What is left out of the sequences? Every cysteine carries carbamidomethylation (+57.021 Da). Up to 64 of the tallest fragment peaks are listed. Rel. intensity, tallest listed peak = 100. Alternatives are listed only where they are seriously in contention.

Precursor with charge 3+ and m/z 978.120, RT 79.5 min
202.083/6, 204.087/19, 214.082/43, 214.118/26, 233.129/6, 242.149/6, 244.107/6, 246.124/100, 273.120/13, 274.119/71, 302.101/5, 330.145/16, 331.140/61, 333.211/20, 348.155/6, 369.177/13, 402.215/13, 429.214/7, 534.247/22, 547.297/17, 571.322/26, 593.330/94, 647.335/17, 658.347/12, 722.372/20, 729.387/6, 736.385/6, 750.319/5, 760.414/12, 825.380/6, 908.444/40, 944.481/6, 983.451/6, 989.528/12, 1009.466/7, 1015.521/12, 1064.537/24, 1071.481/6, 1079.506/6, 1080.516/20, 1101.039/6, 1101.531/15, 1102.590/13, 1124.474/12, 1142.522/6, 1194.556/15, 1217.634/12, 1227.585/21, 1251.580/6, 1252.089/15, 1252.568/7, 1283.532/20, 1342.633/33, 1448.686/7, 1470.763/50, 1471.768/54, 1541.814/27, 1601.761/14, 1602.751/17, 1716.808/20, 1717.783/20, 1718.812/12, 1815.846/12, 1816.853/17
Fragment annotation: 333.21 -> y3 +SVK, 593.33 -> y5 +PY, 722.37 -> y6 +E, 908.44 -> y7 +W, 1064.54 -> y9 +GV, 1227.59 -> y10 +Y, 1342.63 -> y11 +D, 1601.76 -> y13 +MK, 1716.81 -> y14 +D, 1815.85 -> y15 +V, 1101.53 -> y19++, 1194.56 -> y21++ +GE, 1252.09 -> y22++ +D, 274.12 -> b2 +SW, 331.14 -> b3 +G, 989.53 -> y8-H2O, 246.12 -> a2, 244.11 -> internal-WG, 302.10 -> internal-DGE, 330.15 -> internal-PYS-H2O, 348.16 -> internal-PYS, 1816.85 -> y15 13C
Candidate: SWGVDGETGN[Deamidated]IVDMKDYGVWEPYSVK (prob. 65%) or SWGVDGETGNIVDMKDYGVWEPYSVK at M+1 (prob. 15%)
Precursor neutral mass: 2931.338 Da

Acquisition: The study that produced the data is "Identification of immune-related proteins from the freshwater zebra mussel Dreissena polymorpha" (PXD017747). The origin of the sample is Dreissena polymorpha. Peptides were generated by digestion with trypsin. Recorded on Q Exactive HF.